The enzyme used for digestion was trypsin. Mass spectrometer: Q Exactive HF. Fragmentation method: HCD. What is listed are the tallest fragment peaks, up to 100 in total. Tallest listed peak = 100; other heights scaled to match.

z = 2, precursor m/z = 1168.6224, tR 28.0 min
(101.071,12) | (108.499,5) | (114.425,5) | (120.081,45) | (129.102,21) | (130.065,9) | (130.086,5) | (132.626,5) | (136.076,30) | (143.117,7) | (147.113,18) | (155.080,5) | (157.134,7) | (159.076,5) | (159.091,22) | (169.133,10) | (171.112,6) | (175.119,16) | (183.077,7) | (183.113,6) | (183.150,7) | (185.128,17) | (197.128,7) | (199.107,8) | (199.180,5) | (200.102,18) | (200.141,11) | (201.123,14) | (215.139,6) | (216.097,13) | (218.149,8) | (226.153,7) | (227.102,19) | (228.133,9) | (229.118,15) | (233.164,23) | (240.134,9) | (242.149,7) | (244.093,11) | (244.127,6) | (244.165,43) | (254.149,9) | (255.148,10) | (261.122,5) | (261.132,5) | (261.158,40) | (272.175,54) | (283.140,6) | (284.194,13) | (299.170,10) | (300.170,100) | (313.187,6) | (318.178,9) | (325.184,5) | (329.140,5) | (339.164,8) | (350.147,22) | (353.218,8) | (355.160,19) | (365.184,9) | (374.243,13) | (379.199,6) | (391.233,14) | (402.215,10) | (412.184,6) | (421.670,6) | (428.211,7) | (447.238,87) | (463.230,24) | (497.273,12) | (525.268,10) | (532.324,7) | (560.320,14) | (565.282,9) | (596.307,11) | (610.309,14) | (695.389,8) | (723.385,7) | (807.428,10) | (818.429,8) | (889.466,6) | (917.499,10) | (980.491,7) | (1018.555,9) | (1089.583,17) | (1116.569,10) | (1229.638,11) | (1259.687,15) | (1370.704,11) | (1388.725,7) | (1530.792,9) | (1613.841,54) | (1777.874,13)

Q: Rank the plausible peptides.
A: WLFIYPEQGIATVNELAFPK 99%

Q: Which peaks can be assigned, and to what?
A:
147.113  y_1
244.165  y_2
391.233  y_3
818.429  y_7
917.499  y_8
1018.555  y_9
1089.583  y_10
1259.687  y_12
1613.841  y_15
807.428  y_15++
300.170  b_2
447.238  b_3
560.320  b_4
723.385  b_5
129.102  y_1-H2O
130.086  y_1-NH3
226.153  y_2-H2O
1229.638  b_10-H2O
272.175  a_2
532.324  a_4
695.389  a_5
143.117  internal GI-CO
157.134  internal IA-CO
171.112  internal GI
183.113  internal TV-H2O
185.128  internal IA
199.107  internal PE-CO
201.123  internal TV
216.097  internal NE-CO
227.102  internal PE
233.164  internal LF-CO
242.149  internal GIA
244.093  internal NE
261.122  internal YP
261.158  internal LF
299.170  internal QGI
355.160  internal PEQ
374.243  internal LFI
412.184  internal PEQG
428.211  internal EQGI
525.268  internal PEQGI
101.071  imm Q
120.081  imm F
136.076  imm Y
159.091  imm W

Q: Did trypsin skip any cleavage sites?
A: There are none.

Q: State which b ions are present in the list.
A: b2, b3, b4 and b5.

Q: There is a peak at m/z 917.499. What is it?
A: The ion y_8 accounts for m/z 917.499: the last 8 residues (VNELAFPK), charge 1+.

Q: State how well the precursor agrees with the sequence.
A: The m/z should be 1168.6199 in theory, so the error is +2.1 ppm.